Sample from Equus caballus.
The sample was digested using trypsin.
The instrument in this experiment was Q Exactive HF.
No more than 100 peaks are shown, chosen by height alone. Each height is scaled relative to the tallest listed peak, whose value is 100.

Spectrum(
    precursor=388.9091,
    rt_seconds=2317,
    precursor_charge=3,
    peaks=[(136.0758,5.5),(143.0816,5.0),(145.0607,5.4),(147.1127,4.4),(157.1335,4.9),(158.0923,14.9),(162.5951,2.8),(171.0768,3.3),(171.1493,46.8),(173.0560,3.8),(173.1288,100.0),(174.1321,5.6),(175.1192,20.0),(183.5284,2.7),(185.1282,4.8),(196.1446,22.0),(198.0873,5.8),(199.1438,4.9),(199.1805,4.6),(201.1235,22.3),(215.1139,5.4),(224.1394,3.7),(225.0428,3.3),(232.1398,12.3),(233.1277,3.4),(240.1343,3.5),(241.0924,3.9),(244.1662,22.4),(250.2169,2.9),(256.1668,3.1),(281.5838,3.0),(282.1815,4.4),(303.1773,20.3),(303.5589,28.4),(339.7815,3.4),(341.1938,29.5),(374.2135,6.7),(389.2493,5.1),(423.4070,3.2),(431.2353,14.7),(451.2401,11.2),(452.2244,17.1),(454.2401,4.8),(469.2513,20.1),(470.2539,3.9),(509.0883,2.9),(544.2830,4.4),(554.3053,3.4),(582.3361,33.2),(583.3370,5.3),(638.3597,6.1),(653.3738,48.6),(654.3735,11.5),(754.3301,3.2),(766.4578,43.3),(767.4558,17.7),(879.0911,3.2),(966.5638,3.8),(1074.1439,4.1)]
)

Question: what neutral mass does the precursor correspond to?
1163.705 Da = 3 × (m/z − 1.00728).

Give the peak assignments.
[(147.1127, "y1"), (341.1938, "y2"), (469.2513, "y3"), (582.3361, "y4"), (653.3738, "y5"), (766.4578, "y6"), (199.1438, "b2"), (451.2401, "y3-H2O"), (452.2244, "y3-NH3"), (171.1493, "a2"), (470.2539, "y3 M+1"), (583.3370, "y4 M+1"), (654.3735, "y5 M+1"), (767.4558, "y6 M+1")]

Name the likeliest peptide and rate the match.
VVSILAIQH[Carbamidomethyl]K, 90%

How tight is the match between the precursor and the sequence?
Expected m/z 388.9082; deviation +2.4 ppm.

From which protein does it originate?
Ig-like domain-containing protein (H9GZT5), residues 277 to 286 (not unique: other genes encoding it, 2).